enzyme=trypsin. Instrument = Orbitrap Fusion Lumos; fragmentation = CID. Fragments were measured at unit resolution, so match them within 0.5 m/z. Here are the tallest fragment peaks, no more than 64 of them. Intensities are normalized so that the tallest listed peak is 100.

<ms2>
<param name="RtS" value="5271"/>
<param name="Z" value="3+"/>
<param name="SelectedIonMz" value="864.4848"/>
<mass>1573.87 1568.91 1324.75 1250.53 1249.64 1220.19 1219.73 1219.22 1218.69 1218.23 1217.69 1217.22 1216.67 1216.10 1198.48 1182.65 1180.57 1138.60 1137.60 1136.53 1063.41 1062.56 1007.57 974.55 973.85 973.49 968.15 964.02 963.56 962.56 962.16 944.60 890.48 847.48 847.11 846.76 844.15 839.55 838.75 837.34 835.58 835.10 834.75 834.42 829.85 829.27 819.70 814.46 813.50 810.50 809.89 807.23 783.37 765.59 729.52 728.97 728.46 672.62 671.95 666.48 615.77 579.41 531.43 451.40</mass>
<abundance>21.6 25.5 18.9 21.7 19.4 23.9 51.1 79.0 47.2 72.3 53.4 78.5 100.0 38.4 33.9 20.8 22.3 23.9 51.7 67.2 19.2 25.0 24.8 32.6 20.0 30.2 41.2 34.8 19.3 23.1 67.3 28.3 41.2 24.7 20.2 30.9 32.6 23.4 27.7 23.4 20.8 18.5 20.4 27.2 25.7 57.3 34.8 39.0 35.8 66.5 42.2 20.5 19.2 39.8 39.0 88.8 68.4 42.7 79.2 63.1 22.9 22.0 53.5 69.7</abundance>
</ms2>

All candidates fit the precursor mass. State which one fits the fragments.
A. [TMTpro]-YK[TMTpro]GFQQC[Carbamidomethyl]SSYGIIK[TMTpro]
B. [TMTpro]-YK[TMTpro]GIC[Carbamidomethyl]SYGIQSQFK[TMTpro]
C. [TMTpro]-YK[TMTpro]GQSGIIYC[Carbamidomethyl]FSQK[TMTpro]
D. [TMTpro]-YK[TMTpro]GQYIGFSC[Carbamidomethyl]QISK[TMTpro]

The answer is C. In terms of matched b and y ions, the counts are 4 for A, 6 for B, 15 for C and 6 for D.

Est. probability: 99%
Assigned peaks:
| m/z | ion |
|---|---|
| 451.40 | y1 |
| 579.41 | y2 |
| 615.77 | b6 2+ |
| 666.48 | y3 |
| 671.95 | b7 2+ |
| 728.46 | b8 2+ |
| 809.89 | b9 2+ |
| 813.50 | y4 |
| 846.76 | y12 2+ |
| 890.48 | b10 2+ |
| 964.02 | b11 2+ |
| 973.49 | y5 |
| 1136.53 | y6 |
| 1137.60 | y6 13C |
| 1249.64 | y7 |
| 1324.75 | b7-H2O |